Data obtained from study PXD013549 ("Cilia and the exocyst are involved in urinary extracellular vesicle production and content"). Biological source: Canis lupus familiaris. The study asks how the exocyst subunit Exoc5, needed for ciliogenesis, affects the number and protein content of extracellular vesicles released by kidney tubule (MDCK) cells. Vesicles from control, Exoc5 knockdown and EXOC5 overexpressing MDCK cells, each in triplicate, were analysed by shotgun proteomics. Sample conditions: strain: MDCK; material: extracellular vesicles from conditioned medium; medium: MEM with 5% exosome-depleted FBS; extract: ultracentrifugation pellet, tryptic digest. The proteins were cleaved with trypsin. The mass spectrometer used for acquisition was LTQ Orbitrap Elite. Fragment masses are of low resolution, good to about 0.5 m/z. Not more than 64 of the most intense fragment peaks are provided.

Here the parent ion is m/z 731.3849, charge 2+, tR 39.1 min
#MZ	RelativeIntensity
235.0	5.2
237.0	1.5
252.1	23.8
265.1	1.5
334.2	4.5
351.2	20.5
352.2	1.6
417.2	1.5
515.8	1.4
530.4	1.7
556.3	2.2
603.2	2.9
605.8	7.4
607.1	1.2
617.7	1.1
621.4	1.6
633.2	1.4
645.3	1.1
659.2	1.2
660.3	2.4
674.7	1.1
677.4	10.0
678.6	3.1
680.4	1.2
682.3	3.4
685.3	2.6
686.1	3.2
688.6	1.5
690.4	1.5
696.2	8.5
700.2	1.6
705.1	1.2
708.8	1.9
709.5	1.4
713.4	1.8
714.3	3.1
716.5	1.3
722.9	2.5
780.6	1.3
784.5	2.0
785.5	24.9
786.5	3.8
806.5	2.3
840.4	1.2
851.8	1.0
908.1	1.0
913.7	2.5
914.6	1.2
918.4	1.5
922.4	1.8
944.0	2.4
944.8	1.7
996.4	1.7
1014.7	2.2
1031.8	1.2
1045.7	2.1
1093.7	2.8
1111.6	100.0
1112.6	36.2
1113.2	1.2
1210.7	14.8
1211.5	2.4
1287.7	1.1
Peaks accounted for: 417.2 -> y3, 785.5 -> y7, 1014.7 -> y9, 1111.6 -> y10, 556.3 -> y10^2, 1210.7 -> y11, 605.8 -> y11^2, 252.1 -> b2, 351.2 -> b3, 677.4 -> b6, 1045.7 -> b10, 1287.7 -> b12, 1093.7 -> y10-H2O, 334.2 -> b3-NH3, 660.3 -> b6-NH3, 352.2 -> b3 iso1, 678.6 -> b6 iso1, 786.5 -> y7 iso1, 1112.6 -> y10 iso1, 1211.5 -> y11 iso1
Best candidate: (cam)-GHVPTQPGTLNQR
Est. probability: 70%
Competing matches: GH(cam)VPTQPGTLNQR - 15%
The fragments leave the site open.